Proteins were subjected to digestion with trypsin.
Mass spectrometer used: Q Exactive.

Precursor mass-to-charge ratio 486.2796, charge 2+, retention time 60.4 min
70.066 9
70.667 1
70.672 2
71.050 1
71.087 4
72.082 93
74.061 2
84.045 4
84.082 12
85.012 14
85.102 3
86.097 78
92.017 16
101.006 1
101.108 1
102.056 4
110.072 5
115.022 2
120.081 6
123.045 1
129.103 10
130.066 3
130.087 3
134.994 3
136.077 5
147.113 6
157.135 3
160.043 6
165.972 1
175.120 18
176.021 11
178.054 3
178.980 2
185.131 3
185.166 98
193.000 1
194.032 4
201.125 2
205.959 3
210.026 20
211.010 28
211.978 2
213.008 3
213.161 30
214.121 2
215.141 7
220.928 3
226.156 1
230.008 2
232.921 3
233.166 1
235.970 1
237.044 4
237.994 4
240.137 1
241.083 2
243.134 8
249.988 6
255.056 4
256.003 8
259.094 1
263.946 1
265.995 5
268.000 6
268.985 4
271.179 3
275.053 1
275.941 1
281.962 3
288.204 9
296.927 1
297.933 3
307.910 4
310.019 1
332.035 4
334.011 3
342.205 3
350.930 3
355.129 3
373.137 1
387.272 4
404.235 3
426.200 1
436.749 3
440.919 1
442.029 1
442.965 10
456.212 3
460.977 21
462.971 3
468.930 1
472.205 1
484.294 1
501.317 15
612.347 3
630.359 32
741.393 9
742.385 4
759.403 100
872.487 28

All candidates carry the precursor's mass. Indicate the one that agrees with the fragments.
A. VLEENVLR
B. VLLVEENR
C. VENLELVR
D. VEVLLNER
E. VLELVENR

Answer A: VLEENVLR.

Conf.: confident
What each peak is: 759.403 y6+, 185.166 a2+, 72.082 V immonium, 86.097 L/I immonium, 630.359 y5+, 213.161 b2+, 872.487 y7+, 175.120 y1+, 501.317 y4+, 288.204 y2+, 741.393 y6-H2O+, 243.134 internal LE, 215.141 internal LE-CO, 387.272 y3+, 102.056 E immonium, 84.045 E-H2O immonium, 436.749 y7++, 342.205 b3+, 271.179 y2-NH3+, 355.129 internal EEN-H2O, 612.347 y5-H2O+, 241.083 internal EE-H2O, 214.121 internal NV, 472.205 internal EENV, 484.294 y4-NH3+, 259.094 internal EE, 373.137 internal EEN